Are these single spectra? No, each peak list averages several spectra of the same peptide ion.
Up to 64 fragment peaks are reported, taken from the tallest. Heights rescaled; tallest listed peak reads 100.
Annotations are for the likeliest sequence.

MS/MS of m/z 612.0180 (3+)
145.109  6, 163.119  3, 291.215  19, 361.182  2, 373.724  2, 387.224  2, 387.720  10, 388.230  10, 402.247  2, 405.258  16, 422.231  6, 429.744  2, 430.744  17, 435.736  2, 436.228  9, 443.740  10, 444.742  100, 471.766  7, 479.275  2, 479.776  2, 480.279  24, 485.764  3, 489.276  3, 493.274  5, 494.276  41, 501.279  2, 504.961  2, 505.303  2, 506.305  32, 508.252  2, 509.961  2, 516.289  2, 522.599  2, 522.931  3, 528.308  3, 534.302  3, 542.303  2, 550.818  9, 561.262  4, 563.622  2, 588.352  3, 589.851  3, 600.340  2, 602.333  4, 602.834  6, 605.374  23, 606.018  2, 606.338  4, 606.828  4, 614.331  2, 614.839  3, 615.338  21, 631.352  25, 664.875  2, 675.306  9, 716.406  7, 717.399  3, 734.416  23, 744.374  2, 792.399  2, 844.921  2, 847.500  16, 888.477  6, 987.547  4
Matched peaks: 145.109 = whole tag | 291.215 = y1 | 387.720 = b4++ | 388.230 = y2-NH3 | 405.258 = y2 | 435.736 = b5-H2O++ | 436.228 = b5-NH3++ | 444.742 = b5++ | 485.764 = b6-NH3++ | 489.276 = y3-NH3 | 494.276 = b6++ | 506.305 = y3 | 542.303 = b7-NH3++ | 550.818 = b7++ | 588.352 = y4-NH3 | 605.374 = y4 | 606.018 = p-H2O+++ | 606.338 = p-NH3+++ | 606.828 = b8-NH3++ | 615.338 = b8++ | 664.875 = b9++ | 716.406 = y5-H2O | 717.399 = y5-H2O 13C | 734.416 = y5 | 847.500 = y6 | 888.477 = b5 | 987.547 = b6
Best hit: (+144.10)-EK(+144.10)NNNVIEVTNK(+144.10) (99%)
Mods: an iTRAQ 4-plex tag on the N-terminus, an iTRAQ 4-plex tag on K2 and an iTRAQ 4-plex tag on K12 | Bonds covered: 8 of 11 | Stretches of unproven order: E1-N4

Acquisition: Origin (species): Plasmodium falciparum. Which fragmentation method? HCD.